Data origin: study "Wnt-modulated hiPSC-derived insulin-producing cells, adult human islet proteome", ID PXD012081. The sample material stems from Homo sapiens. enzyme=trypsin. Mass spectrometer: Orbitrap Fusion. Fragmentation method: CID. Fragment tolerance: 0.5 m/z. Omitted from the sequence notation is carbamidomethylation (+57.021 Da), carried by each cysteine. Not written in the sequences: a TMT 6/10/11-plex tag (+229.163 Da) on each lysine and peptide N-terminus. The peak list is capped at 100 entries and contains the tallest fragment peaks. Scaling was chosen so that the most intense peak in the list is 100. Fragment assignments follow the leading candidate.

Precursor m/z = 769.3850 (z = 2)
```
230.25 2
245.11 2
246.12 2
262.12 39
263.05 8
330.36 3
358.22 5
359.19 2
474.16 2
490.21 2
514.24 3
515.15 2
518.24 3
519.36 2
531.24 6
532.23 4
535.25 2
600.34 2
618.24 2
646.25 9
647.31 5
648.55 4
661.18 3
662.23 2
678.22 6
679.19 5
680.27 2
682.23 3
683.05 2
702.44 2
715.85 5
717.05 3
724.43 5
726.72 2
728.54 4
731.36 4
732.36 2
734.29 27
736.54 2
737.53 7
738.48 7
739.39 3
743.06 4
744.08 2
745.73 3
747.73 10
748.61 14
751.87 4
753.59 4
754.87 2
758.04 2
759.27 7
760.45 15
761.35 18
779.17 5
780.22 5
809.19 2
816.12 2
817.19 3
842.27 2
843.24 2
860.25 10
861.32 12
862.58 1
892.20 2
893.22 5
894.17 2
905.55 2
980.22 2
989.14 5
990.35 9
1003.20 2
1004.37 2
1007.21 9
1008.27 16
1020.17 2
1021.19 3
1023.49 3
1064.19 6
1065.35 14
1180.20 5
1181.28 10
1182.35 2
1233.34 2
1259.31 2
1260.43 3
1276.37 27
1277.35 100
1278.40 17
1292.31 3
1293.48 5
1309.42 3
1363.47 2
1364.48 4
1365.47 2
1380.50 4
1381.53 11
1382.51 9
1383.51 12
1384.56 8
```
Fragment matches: 262.12 y2, 531.24 y5, 678.22 y6, 779.17 y7, 892.20 y8, 358.22 b1, 518.24 b2, 646.25 b3, 759.27 b4, 860.25 b5, 1007.21 b6, 1276.37 b9, 1363.47 b10, 661.18 y6-NH3, 990.35 b6-NH3, 731.36 a4, 760.45 prec-H2O 2+
Rank 1: QCQLTFGPDSR - 0.99
Calculated mass: 1536.7558 Da | Organism: Homo sapiens